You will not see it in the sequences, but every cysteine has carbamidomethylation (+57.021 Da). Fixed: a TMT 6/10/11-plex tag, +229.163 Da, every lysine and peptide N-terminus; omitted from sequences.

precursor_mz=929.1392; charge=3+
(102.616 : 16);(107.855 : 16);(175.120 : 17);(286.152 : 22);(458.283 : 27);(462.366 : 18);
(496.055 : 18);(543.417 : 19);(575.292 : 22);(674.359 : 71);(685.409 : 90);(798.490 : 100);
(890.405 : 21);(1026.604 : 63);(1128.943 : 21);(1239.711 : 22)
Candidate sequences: {"LDINLLDNVVNSMYYDVGSQQR": "90%"}
Modifications: only the fixed ones
Chemical formula: C118[13C]4H194N31[15N]O40S
Precursor error: +0.1 ppm
Explained intensity: 77%
Bond coverage: 8 of 21
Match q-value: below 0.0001
Species: Danio rerio
Precursor neutral mass: 2784.396 Da
Interpreted peaks: 175.120: y_1 +R, 575.292: y_5, 674.359: y_6 +V, 458.283: b_2 +LD, 685.409: b_4 +IN, 798.490: b_5 +L, 1026.604: b_7 +LD, 1239.711: b_9 +NV, 286.152: y_2-NH3

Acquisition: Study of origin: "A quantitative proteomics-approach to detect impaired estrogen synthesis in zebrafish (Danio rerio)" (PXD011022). Species sampled: Danio rerio. Experimental condition: material: testis; time: 21 days exposure. Digestion: trypsin. Instrument of acquisition: Q Exactive.